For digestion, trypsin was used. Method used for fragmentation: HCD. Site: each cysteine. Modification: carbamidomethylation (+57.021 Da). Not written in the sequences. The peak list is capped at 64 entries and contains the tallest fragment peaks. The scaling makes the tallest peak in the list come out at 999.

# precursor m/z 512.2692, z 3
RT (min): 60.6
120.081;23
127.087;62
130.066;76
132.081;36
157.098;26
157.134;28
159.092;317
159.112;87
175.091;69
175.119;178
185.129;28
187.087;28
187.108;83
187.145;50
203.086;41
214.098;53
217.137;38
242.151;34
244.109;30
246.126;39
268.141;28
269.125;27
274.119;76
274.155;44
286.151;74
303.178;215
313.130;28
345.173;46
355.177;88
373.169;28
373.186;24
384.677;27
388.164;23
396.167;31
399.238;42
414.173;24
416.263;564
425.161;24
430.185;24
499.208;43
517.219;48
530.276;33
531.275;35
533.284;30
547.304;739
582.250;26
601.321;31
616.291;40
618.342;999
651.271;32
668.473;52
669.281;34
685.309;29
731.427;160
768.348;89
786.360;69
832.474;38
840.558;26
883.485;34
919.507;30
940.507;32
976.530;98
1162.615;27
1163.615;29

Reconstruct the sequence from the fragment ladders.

The neutral mass calculated from the precursor m/z 512.2692 and charge 3+ is 1533.786 Da.

Stepping through the y ions from the C-terminus, beginning from water plus a proton (19.018):
y1 175.119: +156.101 = R
y2 303.178: +128.059 = Q
y3 416.263: +113.085 = L/I
y4 547.304: +131.041 = M
y5 618.342: +71.038 = A
y6 731.427: +113.085 = L/I
y7 832.474: +101.047 = T
y8 919.507: +87.033 = S
y9 976.530: +57.023 = G
y10 1162.615: +186.085 = W
Mass difference, last y ion to MH+: 372.18 = perhaps W + W

Reading from the N-terminal end, the b series starts at a proton (1.007):
b2 187.108: +186.101 = possibly S + V (order not shown)
b3 373.186: +186.078 = W
b5 616.291: +243.105 = possibly D + K, or D + Q, or E + N, or G + W (order not shown)

Putting the steps together: {186.101}WWGSTLAMLQR. This is not a full sequence. Leu and Ile weigh the same, so both are written L.

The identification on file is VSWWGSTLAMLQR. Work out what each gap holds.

186.101: VS, 186.100 by calculation
Whole peptide: calculated 1533.776 Da, measured 1533.786.

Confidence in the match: firm
What each peak is:
157.134,int. LA-CO
159.092,immonium W
159.112,a2
175.091,int. AM-CO
175.119,y1
185.129,int. LA
187.108,b2
203.086,int. AM
242.151,int. LQ
244.109,int. WG
246.126,int. SW-CO
274.119,int. SW
274.155,y4 2+
286.151,y2-NH3
303.178,y2
345.173,int. WW-CO
355.177,b3-H2O
373.169,int. WW
373.186,b3
399.238,y3-NH3
416.263,y3
517.219,int. SWWG
530.276,y4-NH3
547.304,y4
601.321,y5-NH3
616.291,b5
618.342,y5
685.309,b6-H2O
731.427,y6
786.360,b7-H2O
832.474,y7
919.507,y8
976.530,y9
1162.615,y10
1163.615,y10 13C